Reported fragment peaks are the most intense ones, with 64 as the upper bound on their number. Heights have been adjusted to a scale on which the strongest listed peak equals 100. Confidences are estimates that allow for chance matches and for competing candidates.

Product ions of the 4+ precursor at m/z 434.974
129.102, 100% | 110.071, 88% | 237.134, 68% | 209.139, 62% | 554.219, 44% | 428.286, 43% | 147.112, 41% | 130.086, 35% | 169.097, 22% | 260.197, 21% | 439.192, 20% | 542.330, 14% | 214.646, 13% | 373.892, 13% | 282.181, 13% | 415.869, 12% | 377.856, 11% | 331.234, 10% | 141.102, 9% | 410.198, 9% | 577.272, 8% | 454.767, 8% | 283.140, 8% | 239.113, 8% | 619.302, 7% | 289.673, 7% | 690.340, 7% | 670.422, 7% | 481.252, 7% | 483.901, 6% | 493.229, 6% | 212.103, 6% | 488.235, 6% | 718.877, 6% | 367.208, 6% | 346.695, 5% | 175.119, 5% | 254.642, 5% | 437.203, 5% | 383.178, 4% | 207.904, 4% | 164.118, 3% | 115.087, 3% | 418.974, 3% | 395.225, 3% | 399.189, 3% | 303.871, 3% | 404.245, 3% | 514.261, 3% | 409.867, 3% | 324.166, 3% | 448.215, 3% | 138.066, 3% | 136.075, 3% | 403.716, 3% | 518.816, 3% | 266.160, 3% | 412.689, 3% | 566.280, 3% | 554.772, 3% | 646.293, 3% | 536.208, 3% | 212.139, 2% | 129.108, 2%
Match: HVSDDM[Oxidation]KTHKNPALK (99%)
PTMs: oxidation on M6
Share of listed intensity explained: 81%
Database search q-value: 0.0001
Source protein: Adenylyl cyclase-associated protein 1 (CAP1, Q01518)
Position in protein: 273-287
Species: Homo sapiens
Neutral mass: 1735.867 Da
Stretches of unproven order: H1-V2
Explained peaks: 110.071 -> immonium H; 129.102 -> y1-H2O+; 130.086 -> y1-NH3+; 141.102 -> int(PA-CO); 147.112 -> y1+; 169.097 -> int(PA); 209.139 -> a2+; 212.103 -> int(NP); 214.646 -> y4++; 237.134 -> b2+; 239.113 -> int(TH); 260.197 -> y2+; 266.160 -> int(HK); 282.181 -> int(PAL); 283.140 -> int(NPA); 324.166 -> b3+; 331.234 -> y3+; 367.208 -> int(KTH); 395.225 -> y10+++; 399.189 -> b10+++; 404.245 -> y7++; 418.974 -> precursor-CH4SO++++; 428.286 -> y4+; 437.203 -> b11+++; 439.192 -> b4+; 454.767 -> y8++; 481.252 -> int(THKN); 493.229 -> b13+++; 518.816 -> y9++; 536.208 -> b5-H2O+; 542.330 -> y5+; 554.219 -> b5+; 646.293 -> b11-H2O++; 670.422 -> y6+

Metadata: Sample origin: Homo sapiens. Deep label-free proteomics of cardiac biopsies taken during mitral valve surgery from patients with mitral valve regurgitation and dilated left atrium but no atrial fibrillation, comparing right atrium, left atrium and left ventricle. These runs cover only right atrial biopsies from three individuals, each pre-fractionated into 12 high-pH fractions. Experimental condition: material: right atrium biopsy; clinical group: mitral valve regurgitation; fraction: 3. Protein digestion was performed with trypsin. Data were collected with HCD fragmentation on Q Exactive.